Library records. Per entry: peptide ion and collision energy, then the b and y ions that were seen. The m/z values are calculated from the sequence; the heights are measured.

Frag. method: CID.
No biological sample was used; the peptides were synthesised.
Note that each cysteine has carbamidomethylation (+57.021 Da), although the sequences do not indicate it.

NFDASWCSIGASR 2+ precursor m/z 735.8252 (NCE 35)
#1 262.119: 35 = b(2)
#2 295.666: 1 = y(6)++
#3 333.188: 13 = y(3)
#4 377.146: 15 = b(3)
#5 390.210: 81 = y(4)
#6 448.183: 24 = b(4)
#7 468.721: 4 = y(8)++
#8 503.294: 23 = y(5)
#9 535.215: 26 = b(5)
#10 590.326: 58 = y(6)
#11 605.269: 11 = y(11)++
#12 678.804: 16 = y(12)++
#13 721.294: 27 = b(6)
#14 750.356: 100 = y(7)
#15 881.325: 22 = b(7)
#16 936.436: 80 = y(8)
#17 968.357: 11 = b(8)
#18 1023.468: 98 = y(9)
#19 1081.441: 34 = b(9)
#20 1094.505: 47 = y(10)
#21 1138.462: 19 = b(10)
#22 1209.499: 96 = b(11)
#23 1296.531: 9 = b(12)

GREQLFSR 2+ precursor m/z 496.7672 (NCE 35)
#1 175.119: 40 = y(1)
#2 214.130: 21 = b(2)
#3 261.655: 2 = y(4)++
#4 262.151: 37 = y(2)
#5 325.685: 4 = y(5)++
#6 343.172: 31 = b(3)
#7 366.195: 2 = b(6)++
#8 409.219: 71 = y(3)
#9 468.257: 7 = y(7)++
#10 471.231: 28 = b(4)
#11 522.303: 57 = y(4)
#12 584.315: 56 = b(5)
#13 650.362: 67 = y(5)
#14 731.383: 93 = b(6)
#15 779.405: 100 = y(6)
#16 818.416: 57 = b(7)

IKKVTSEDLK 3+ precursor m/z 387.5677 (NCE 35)
#1 130.602: 4 = y(2)++
#2 147.113: 6 = y(1)
#3 185.644: 1 = b(3)++
#4 235.178: 1 = b(4)++
#5 242.186: 11 = b(2)
#6 260.197: 53 = y(2)
#7 285.702: 3 = b(5)++
#8 329.218: 3 = b(6)++
#9 346.677: 3 = y(6)++
#10 370.281: 7 = b(3)
#11 375.224: 7 = y(3)
#12 393.740: 1 = b(7)++
#13 451.253: 100 = b(8)++
#14 460.258: 14 = y(8)++
#15 469.350: 5 = b(4)
#16 504.266: 3 = y(4)
#17 507.795: 5 = b(9)++
#18 524.306: 16 = y(9)++
#19 570.397: 1 = b(5)
#20 591.298: 4 = y(5)
#21 692.346: 1 = y(6)
#22 791.415: 1 = y(7)

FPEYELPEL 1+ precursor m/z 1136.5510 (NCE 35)
#1 358.197: 3 = y(3)
#2 374.171: 3 = b(3)
#3 471.281: 5 = y(4)
#4 537.234: 3 = b(4)
#5 666.277: 14 = b(5)
#6 763.387: 1 = y(6)
#7 779.361: 100 = b(6)
#8 876.414: 3 = b(7)
#9 892.430: 1 = y(7)
#10 989.483: 2 = y(8)
#11 1005.456: 16 = b(8)

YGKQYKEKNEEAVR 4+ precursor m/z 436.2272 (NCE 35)
#1 175.119: 5 = y(1)
#2 221.092: 2 = b(2)
#3 274.187: 7 = y(2)
#4 345.224: 24 = y(3)
#5 349.187: 1 = b(3)
#6 359.180: 2 = y(6)++
#7 368.200: 2 = y(9)+++
#8 380.533: 3 = b(9)+++
#9 384.706: 5 = b(6)++
#10 422.554: 3 = y(10)+++
#11 423.227: 7 = y(7)++
#12 449.227: 5 = b(7)++
#13 465.241: 2 = y(11)+++
#14 466.561: 6 = b(11)+++
#15 474.267: 13 = y(4)
#16 477.246: 3 = b(4)
#17 487.749: 8 = y(8)++
#18 490.240: 3 = b(12)+++
#19 507.939: 15 = y(12)+++
#20 513.274: 7 = b(8)++
#21 523.263: 1 = b(13)+++
#22 526.946: 100 = y(13)+++
#23 551.796: 7 = y(9)++
#24 570.296: 2 = b(9)++
#25 603.310: 6 = y(5)
#26 633.328: 5 = y(10)++
#27 634.817: 2 = b(10)++
#28 640.309: 2 = b(5)
#29 697.357: 6 = y(11)++
#30 699.338: 2 = b(11)++
#31 717.353: 4 = y(6)
#32 734.857: 1 = b(12)++